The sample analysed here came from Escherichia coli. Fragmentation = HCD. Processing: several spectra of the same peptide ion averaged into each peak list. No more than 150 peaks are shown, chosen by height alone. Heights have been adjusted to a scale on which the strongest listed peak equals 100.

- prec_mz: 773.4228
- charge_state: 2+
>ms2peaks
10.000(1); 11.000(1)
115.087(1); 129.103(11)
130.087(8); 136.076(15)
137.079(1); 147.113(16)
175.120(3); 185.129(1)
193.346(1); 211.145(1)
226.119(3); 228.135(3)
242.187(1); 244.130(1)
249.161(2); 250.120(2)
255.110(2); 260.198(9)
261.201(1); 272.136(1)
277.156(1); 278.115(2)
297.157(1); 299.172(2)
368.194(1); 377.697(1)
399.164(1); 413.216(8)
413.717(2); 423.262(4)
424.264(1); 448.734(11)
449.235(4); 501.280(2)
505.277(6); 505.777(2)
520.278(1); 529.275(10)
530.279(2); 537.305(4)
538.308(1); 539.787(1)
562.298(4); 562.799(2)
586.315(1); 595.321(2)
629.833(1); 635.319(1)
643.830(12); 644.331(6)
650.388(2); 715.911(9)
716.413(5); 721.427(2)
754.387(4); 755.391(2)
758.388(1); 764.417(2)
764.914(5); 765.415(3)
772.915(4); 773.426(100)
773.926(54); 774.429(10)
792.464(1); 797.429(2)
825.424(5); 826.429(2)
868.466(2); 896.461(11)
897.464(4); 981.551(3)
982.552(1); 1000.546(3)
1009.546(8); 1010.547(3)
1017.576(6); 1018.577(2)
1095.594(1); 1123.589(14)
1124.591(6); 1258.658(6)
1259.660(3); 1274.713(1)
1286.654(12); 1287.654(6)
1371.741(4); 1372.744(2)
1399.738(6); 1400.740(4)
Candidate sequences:
1. DRSGLPQAALNYIK (99%)
Molecular formula: C68H112N20O21; Calculated mass: 1544.8311 Da; Share of listed intensity explained: 97%; Backbone bonds with an ion: 10 of 13; Source protein: Adenylosuccinate synthetase (purA, P0A7D4); Location: 388-401; Taxon: Escherichia coli; Order taken from the database: S3-L5, P6-Q7
Assigned peaks: 129.10 is y1-18, 130.09 is y1-17, 136.08 is immonium Y, 137.08 is immonium Y isotope, 147.11 is y1, 185.13 is int AL, 211.15 is int LP, 226.12 is int PQ, 228.14 is int LN, 242.19 is y2-18, 249.16 is int YI-28, 250.12 is int NY-28, 255.11 is b2-17, 260.20 is y2, 261.20 is y2 isotope, 272.14 is b2, 277.16 is int YI, 278.12 is int NY, 297.16 is int PQA, 299.17 is int ALN, 368.19 is int PQAA, 377.70 is b7^2, 399.16 is b4-17, 413.22 is b8^2, 413.72 is b8^2 isotope, 423.26 is y3, 424.26 is y3 isotope, 448.73 is b9^2, 449.24 is b9^2 isotope, 501.28 is a5, 505.28 is b10^2, 505.78 is b10^2 isotope, 520.28 is y4-17, 529.28 is b5, 530.28 is b5 isotope, 537.31 is y4, 538.31 is y4 isotope, 562.30 is b11^2, 562.80 is b11^2 isotope, 595.32 is int PQAALN, 635.32 is b12-17^2, 643.83 is b12^2, 644.33 is b12^2 isotope, 650.39 is y5, 715.91 is y13^2, 716.41 is y13^2 isotope, 721.43 is y6, 754.39 is b7, 755.39 is b7 isotope, 764.42 is parent-18^2, 764.91 is parent-17^2, 765.42 is parent-17^2 isotope, 773.43 is parent^2, 773.93 is parent^2 isotope, 774.43 is parent^2 2nd isotope, 792.46 is y7, 797.43 is a8, 825.42 is b8, 826.43 is b8 isotope, 868.47 is a9, 896.46 is b9, 897.46 is b9 isotope, 981.55 is a10, 982.55 is a10 isotope, 1000.55 is y9-17, 1009.55 is b10, 1010.55 is b10 isotope, 1017.58 is y9, 1018.58 is y9 isotope, 1095.59 is a11, 1123.59 is b11, 1124.59 is b11 isotope, 1258.66 is a12, 1259.66 is a12 isotope, 1274.71 is y12, 1286.65 is b12, 1287.65 is b12 isotope, 1371.74 is a13, 1372.74 is a13 isotope, 1399.74 is b13, 1400.74 is b13 isotope